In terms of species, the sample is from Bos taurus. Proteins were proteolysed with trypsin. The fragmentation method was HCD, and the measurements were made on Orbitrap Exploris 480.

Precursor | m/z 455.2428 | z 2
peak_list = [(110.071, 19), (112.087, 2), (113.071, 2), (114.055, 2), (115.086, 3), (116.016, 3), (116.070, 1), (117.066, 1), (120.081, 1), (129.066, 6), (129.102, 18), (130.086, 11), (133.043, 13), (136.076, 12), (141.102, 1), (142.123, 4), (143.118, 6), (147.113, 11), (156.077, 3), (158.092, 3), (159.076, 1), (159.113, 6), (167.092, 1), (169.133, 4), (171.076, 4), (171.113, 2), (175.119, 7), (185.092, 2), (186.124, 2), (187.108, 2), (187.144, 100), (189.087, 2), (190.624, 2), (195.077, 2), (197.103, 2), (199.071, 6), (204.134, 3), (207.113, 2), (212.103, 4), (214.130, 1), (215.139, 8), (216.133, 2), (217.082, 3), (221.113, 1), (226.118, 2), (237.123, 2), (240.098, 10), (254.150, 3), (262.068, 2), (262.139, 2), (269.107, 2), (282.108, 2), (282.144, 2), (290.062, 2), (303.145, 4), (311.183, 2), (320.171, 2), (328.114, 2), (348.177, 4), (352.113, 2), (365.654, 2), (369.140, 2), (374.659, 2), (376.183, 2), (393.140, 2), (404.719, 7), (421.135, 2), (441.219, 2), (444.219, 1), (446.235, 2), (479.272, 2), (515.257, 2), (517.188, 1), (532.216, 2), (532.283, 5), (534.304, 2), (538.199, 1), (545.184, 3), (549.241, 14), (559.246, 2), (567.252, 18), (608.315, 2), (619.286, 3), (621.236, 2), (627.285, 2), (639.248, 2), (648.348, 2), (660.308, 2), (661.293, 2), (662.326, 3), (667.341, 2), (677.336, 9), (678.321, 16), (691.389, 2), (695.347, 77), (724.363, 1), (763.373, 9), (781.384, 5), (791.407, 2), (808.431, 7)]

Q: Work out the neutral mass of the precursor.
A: Neutral mass = 2 × (m/z − 1.00728) = 908.471 Da.

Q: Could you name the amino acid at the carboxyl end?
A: Lysine [K].

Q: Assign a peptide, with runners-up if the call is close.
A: TIYRNDK
Estimated confidence: 0.99

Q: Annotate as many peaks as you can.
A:
112.087  R-NH3 immonium
129.102  y1-H2O+
130.086  y1-NH3+
136.076  Y immonium
147.113  y1+
187.144  a2+
215.139  b2+
262.139  y2+
320.171  int YR
348.177  y5++
376.183  y3+
404.719  y6++
446.235  precursor-H2O++
515.257  y4-NH3+
532.283  y4+
534.304  b4+
549.241  int YRND
648.348  b5+
677.336  y5-H2O+
678.321  y5-NH3+
695.347  y5+
763.373  b6+
791.407  y6-NH3+
808.431  y6+
Further peaks fit a co-eluting peptide: GRPPAEEGEHER [z=3] - y1+ 175.119, b2+ 214.130, b3+ 311.183, y3+ 441.219, b5+ 479.272, b6+ 608.315, y5+ 627.285